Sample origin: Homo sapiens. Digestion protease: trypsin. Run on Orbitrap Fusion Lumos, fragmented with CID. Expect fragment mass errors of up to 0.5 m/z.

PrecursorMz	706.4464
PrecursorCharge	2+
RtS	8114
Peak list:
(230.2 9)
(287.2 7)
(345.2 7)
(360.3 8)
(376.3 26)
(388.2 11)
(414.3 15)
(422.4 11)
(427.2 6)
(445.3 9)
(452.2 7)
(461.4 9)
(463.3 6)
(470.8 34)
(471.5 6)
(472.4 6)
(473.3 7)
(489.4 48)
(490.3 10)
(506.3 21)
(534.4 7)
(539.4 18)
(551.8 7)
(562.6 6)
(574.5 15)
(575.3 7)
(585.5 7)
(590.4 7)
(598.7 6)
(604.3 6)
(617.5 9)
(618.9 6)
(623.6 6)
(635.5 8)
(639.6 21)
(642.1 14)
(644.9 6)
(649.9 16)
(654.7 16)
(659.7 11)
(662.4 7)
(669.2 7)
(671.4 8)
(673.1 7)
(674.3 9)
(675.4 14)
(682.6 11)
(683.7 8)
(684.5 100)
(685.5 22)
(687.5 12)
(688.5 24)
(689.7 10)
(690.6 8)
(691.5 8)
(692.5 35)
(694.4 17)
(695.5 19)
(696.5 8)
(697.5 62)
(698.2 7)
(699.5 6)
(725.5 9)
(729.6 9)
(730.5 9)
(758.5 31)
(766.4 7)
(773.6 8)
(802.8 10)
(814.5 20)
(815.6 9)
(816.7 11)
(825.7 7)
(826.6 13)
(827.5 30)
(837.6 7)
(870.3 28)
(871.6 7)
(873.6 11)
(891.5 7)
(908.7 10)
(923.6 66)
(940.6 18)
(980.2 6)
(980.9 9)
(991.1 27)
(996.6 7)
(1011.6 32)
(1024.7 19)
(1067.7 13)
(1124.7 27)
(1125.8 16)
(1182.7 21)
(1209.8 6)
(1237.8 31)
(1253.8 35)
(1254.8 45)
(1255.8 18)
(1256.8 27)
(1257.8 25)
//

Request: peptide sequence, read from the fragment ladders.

The precursor appears at m/z 706.4464 with charge 2+; its neutral mass is 1410.878 Da.

Take water plus a proton (19.018) as the start and read the y series from the C-terminus:
y? 472.4: +453.4 = residues left unassigned
y? 585.5: +113.1 = L/I
y? 826.6: +241.1 = a gap that could be L/I + Q
y? 923.6: +97.0 = P
y? 1024.7: +101.1 = T
y? 1125.8: +101.1 = T
End of the y ladder to MH+: 286.1 = G with the terminal +229.16

b ladder as read from the N-terminus, with a proton (1.007) as the base:
b1 287.2: +286.2 = G with the terminal +229.16
b2 388.2: +101.0 = T
b3 489.4: +101.2 = T
b5 699.5: +210.1 = a gap that could be L/I + P
b6 827.5: +128.0 = Q
b7 940.6: +113.1 = L/I
b8 1011.6: +71.0 = A
b9 1124.7: +113.1 = L/I
b10 1237.8: +113.1 = L/I
Delta (MH+ - H2O - last b): 156.1 = R

b 699.5 plus y 826.6 differs from the neutral mass plus two protons by 113.2 = L/I

Assigned peptide (tmt)-GTTPLQLAIIR, theoretical mass 1410.876 Da. The steps do not tell L from I, so the letters chosen there are not shown by the ladders.

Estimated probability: 0.99
Fragment annotation:
ion	m/z
y8	923.6
prec-H2O 2+	697.5
b3	489.4
b8	1011.6
b10	1237.8
b6	827.5
b9	1124.7
y9	1024.7
b7	940.6
y10	1125.8
y7	826.6
b2	388.2
b3 M+1	490.3
a2	360.3
a5	671.4
b1	287.2
y5	585.5
b5	699.5
y4	472.4
a10	1209.8